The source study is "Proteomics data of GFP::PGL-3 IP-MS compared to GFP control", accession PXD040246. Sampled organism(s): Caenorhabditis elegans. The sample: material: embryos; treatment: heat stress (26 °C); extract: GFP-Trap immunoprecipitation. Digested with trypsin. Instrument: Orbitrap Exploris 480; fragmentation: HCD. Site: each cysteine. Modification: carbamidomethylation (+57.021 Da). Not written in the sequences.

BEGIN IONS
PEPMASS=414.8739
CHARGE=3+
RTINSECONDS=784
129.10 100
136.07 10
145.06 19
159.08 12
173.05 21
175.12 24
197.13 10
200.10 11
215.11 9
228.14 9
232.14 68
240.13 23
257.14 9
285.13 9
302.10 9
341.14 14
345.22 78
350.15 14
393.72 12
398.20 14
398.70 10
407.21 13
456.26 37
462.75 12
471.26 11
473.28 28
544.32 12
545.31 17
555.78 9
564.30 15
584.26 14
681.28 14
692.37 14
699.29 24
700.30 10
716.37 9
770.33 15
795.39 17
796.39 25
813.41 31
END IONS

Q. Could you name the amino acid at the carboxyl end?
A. Arginine, R.

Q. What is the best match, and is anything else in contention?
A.
1. N[Deamidated]GEKPGDAQIGR	99%

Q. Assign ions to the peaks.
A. 345.22 y3 | 232.14 y2 | 456.26 y4-17 | 813.41 y8 | 473.28 y4 | 796.39 y8-17 | 175.12 y1 | 699.29 b7 | 173.05 b2 | 145.06 a2 | 770.33 b8 | 564.30 y11(2+) | 350.15 b7(2+) | 584.26 b6 | 341.14 b7-18(2+) | 398.20 y8-18(2+) | 681.28 b7-18 | 407.21 y8(2+) | 462.75 y9-17(2+) | 544.32 y5 | 200.10 int(AQ) | 471.26 y9(2+) | 398.70 y8-17(2+) | 215.11 y2-17 | 302.10 b3 | 555.78 y11-17(2+) | 716.37 y7

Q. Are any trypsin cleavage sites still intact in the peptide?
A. None were missed.